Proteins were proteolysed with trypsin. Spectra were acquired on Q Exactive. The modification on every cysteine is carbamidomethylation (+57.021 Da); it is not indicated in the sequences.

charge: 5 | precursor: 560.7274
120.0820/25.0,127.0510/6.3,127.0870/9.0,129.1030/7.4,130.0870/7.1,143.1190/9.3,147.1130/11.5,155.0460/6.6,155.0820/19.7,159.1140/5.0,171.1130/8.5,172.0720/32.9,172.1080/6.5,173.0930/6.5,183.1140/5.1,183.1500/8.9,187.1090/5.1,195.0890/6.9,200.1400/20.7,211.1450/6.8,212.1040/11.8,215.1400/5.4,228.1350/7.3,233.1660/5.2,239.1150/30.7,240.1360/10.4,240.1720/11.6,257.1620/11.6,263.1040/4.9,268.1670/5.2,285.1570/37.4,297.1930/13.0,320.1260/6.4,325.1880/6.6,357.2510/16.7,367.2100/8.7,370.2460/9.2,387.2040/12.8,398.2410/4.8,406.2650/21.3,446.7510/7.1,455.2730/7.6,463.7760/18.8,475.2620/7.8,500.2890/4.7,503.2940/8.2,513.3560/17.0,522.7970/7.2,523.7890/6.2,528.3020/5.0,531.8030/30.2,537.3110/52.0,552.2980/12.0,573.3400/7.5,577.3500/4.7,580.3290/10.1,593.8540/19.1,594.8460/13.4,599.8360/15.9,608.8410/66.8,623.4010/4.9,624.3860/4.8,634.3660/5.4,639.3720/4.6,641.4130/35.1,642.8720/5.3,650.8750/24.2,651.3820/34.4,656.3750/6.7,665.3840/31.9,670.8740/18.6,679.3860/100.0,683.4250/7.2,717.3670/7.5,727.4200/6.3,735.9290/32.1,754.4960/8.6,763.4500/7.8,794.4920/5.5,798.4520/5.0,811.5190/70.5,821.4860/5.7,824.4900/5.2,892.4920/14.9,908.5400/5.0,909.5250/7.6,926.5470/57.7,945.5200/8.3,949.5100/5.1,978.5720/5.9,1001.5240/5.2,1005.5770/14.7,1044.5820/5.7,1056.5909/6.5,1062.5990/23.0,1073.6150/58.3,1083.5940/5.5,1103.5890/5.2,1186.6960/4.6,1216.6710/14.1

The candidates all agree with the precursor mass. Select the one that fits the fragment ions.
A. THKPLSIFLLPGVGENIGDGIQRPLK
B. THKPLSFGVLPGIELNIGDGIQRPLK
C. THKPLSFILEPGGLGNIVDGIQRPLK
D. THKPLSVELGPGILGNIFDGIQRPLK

THKPLSVELGPGILGNIFDGIQRPLK, candidate D. Looking at matched b and y ions, we get 13 for A, 12 for B, 12 for C and 30 for D.

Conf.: confident
Ions assigned: 679.3860 is y12^2+; 811.5190 is y7; 608.8410 is b12^2+; 1073.6150 is y9; 926.5470 is y8; 537.3110 is y9^2+; 285.1570 is int LGN; 641.4130 is y5; 651.3820 is y11^2+ isotope; 172.0720 is int GN; 735.9290 is y13^2+; 665.3840 is b13^2+; 239.1150 is b2; 531.8030 is b10^2+; 120.0820 is immonium F; 650.8750 is y11^2+; 1062.5990 is b10; 406.2650 is y7^2+; 200.1400 is int NI-CO; 155.0820 is int GP; 593.8540 is y10^2+; 463.7760 is y8^2+; 670.8740 is y12-NH3^2+; 513.3560 is y4; 357.2510 is y3; 599.8360 is b12-H2O^2+; 892.4920 is b8; 1005.5770 is b9; 1216.6710 is b12; 212.1040 is int GPG; 147.1130 is y1; 580.3290 is b11^2+; 143.1190 is int LG-CO; 127.0870 is int GP-CO; 183.1500 is int PL-CO; 367.2100 is b3; 754.4960 is y6; 171.1130 is int LG; 503.2940 is b9^2+; 763.4500 is b7; 909.5250 is y8-NH3; 455.2730 is int GIQR; 129.1030 is y1-H2O; 228.1350 is int NI; 522.7970 is b10-H2O^2+; 130.0870 is y1-NH3; 446.7510 is b8^2+; 211.1450 is int PL; 656.3750 is b13-H2O^2+; 325.1880 is int LGPG; 1056.5909 is y9-NH3; 320.1260 is int FDG; 727.4200 is y13-NH3^2+; 1044.5820 is b10-H2O; 794.4920 is y7-NH3; 268.1670 is int LGP; 187.1090 is int SV; 798.4520 is b16-H2O^2+; 908.5400 is y8-H2O; 528.3020 is y9-H2O^2+; 159.1140 is int SV-CO; 263.1040 is int FD; 624.3860 is y5-NH3; 398.2410 is int ILGN; 577.3500 is b5; 639.3720 is int PLSVEL; 1186.6960 is y10